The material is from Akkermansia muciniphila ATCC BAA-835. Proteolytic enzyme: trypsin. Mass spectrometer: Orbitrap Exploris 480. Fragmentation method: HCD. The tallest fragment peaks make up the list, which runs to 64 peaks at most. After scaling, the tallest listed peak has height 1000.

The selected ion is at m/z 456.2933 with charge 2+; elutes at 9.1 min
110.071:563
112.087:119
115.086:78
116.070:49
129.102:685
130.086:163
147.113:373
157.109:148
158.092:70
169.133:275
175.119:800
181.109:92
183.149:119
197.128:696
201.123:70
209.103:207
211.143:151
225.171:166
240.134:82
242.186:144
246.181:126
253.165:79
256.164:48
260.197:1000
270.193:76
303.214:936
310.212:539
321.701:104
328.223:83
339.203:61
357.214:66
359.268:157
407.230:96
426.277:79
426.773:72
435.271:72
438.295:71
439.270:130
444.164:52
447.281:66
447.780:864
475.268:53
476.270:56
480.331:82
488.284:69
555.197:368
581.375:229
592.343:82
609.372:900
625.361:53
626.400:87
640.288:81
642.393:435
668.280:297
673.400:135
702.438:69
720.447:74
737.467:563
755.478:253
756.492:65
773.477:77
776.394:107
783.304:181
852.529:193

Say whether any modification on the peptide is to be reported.
No reportable modification.

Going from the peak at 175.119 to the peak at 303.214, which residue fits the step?
Subtraction gives 128.095, which matches the residue mass of lysine (K) (128.095).

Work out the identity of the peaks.
175.119 = y1, 303.214 = y2, 642.393 = y5, 321.701 = y5^2, 755.478 = y6, 270.193 = b2, 480.331 = b4, 609.372 = b5, 737.467 = b6, 157.109 = y1-H2O, 158.092 = y1-NH3, 625.361 = y5-NH3, 253.165 = b2-NH3, 592.343 = b5-NH3, 720.447 = b6-NH3, 581.375 = a5, 447.780 = prec-NH3^2, 112.087 = imm R-NH3

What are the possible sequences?
RLPLEKR
Confidence: 0.98
Other candidates: none
Another precursor seems to contribute: HADCQIVK, 2+, precursor 457.23. Ions: 147.113 = y1, 209.103 = b2, 246.181 = y2, 359.268 = y3, 555.197 = b5, 668.280 = b6, 776.394 = y7